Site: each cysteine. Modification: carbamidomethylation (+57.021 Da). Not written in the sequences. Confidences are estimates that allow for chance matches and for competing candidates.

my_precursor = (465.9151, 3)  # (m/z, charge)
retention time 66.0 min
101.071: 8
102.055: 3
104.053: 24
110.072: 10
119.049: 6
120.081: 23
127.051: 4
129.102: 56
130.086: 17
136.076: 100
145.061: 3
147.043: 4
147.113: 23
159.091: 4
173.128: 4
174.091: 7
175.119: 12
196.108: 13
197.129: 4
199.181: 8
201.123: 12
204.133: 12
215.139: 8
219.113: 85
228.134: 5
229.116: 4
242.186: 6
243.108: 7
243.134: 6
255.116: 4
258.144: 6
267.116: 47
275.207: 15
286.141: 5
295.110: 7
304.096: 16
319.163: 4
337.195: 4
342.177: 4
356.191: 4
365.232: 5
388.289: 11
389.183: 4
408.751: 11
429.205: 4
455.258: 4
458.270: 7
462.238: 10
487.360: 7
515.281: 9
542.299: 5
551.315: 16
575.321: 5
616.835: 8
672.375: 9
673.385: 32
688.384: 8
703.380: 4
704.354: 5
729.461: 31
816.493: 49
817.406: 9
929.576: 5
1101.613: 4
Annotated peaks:
y1 +K 147.113
y2 +K 275.207
y3 +L 388.289
y4 +V 487.360
y7 +GGQ 729.461
y7++ 365.232
y8 +S 816.493
y8++ 408.751
y9 +L 929.576
y11 +GD 1101.613
y11++ 551.315
y12++ +M 616.835
b2 +YM 295.110
y1-H2O 129.102
y1-NH3 130.086
a2 267.116
internal SG-H2O 127.051
internal SG 145.061
internal LS-CO 173.128
internal LS 201.123
internal QV 228.134
internal DL 229.116
internal LK 242.186
internal GGQ 243.108
internal LSG 258.144
internal GDL 286.141
internal MGD 304.096
internal GGQV 342.177
Imm-Q 101.071
Imm-M 104.053
Imm-Y 136.076
Likeliest peptide: YMGDLSGGQVLKK
Certainty: very strong
Theoretical neutral mass: 1394.7228 Da
Precursor error: +0.5 ppm
Intensity explained: 61%
Cleavages seen: 9 of 12
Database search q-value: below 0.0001
Source protein: Heme oxygenase 2 (Hmox2, O70252)
Position in protein: 156-168
Organism: Mus musculus
Neutral mass: 1394.723 Da
Order not fixed by the main ion series: G3-D4, G7-Q9

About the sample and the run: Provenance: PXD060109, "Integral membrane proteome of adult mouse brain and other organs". The sample was obtained from Mus musculus. Recorded for this sample: genotype: wild type; material: spleen; extract: integral membrane fraction (carbonate-extracted); time: adult. Cleaved with trypsin.